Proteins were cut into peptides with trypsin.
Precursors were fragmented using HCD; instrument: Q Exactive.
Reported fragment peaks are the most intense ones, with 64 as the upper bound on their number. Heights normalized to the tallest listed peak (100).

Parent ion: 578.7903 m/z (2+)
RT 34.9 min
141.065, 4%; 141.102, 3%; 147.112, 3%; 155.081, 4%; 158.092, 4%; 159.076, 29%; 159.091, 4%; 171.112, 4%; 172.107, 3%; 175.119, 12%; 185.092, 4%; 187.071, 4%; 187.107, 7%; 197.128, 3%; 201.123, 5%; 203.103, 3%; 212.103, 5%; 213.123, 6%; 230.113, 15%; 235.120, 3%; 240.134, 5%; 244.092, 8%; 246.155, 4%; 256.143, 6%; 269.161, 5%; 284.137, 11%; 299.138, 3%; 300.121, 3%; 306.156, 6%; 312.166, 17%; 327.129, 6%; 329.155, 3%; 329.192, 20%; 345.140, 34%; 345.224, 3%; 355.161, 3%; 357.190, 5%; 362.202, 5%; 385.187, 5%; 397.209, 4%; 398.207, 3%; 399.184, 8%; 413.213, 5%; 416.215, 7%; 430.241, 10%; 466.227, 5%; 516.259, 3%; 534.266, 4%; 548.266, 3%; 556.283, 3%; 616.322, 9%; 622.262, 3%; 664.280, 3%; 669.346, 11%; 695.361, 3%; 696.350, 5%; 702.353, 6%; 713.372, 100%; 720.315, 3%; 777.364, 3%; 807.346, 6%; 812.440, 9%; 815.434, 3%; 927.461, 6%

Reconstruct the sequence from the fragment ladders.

The precursor at m/z 578.7903, charge 2+, has a neutral mass of 1155.566 Da.

Beginning at water plus a proton (19.018), read the y ions from the C-terminus:
y1 175.119: +156.101 = R
y3 329.192: +154.073 = possibly G + P
y4 430.241: +101.049 = T
y5 616.322: +186.081 = W
y6 713.372: +97.050 = P
y7 812.440: +99.068 = V
y8 927.461: +115.021 = D
From the last y ion to the intact peptide (MH+): 229.11 = possibly Q + T

With a proton (1.007) as the starting point, the b ladder from the N-terminus reads:
b2 159.076: +158.069 = possibly A + S, or G + T
b3 230.113: +71.037 = A
b4 345.140: +115.027 = D

The steps fix [158.069]ADVPWT[154.073]R, where a mass stands for residues that they leave open.

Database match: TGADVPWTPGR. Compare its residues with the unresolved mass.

158.069 = TG (calculated 158.069)
154.073 = PG (calculated 154.074)
The peptide's calculated mass is 1155.567 Da.

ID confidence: secure, 99%
Annotation:
- b2-H2O, 141.07
- internal PG, 155.08
- y1-NH3, 158.09
- b2, 159.08
- Imm-W, 159.09
- y1, 175.12
- internal AD, 187.07
- internal VP, 197.13
- b3-H2O, 212.10
- b3, 230.11
- internal GAD, 244.09
- internal PW-CO, 256.14
- internal PW, 284.14
- y3-NH3, 312.17
- b4-H2O, 327.13
- y3, 329.19
- b4, 345.14
- y6^2, 357.19
- internal PWT, 385.19
- y7-NH3^2, 398.21
- y4-NH3, 413.21
- y4, 430.24
- y5, 616.32
- y6-H2O, 695.36
- y6-NH3, 696.35
- y6, 713.37
- y7, 812.44
- y8, 927.46